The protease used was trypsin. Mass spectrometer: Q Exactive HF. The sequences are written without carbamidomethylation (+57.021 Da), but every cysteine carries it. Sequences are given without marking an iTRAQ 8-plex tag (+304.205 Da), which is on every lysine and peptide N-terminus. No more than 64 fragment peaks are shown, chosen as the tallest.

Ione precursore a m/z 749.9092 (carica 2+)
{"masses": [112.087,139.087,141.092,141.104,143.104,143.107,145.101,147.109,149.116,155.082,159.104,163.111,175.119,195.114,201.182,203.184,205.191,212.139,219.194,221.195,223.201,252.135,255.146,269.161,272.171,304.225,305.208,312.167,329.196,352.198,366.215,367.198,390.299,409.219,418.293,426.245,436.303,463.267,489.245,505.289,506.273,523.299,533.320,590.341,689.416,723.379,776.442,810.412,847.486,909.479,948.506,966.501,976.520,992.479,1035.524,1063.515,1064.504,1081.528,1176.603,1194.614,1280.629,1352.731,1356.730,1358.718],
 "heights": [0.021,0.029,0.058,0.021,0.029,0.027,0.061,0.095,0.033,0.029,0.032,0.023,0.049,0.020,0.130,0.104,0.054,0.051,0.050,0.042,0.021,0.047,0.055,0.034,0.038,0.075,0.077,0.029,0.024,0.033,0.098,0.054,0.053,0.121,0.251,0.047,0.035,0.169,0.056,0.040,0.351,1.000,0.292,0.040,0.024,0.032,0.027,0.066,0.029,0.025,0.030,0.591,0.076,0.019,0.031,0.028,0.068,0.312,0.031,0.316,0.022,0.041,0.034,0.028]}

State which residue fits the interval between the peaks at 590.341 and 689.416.
Delta = 99.075; match: valine (V) (residue mass 99.068).

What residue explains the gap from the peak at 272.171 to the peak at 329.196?
The gap is 57.025, which matches glycine (G), residue mass 57.021.

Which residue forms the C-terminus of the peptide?
R, arginine.

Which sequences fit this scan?
LN[Deamidated]GVSAEPPGPR
How sure: 0.99

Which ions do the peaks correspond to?
  523.299 y5
  966.501 y10
  506.273 y5-NH3
  1081.528 y11
  533.320 b2
  418.293 b1
  409.219 y4-NH3
  976.520 b7
  1064.504 y11-NH3
  810.412 y8
  255.146 y2-NH3
  390.299 a1
  175.119 y1
  252.135 int PPG
  426.245 y4
  590.341 b3
  272.171 y2
  723.379 y7
  948.506 y10-H2O
  155.082 int PG
  312.167 y3-NH3
  847.486 b6
  1063.515 y11-H2O
  776.442 b5
  909.479 y9
  329.196 y3
  689.416 b4
  112.087 imm. R-NH3
  195.114 int PP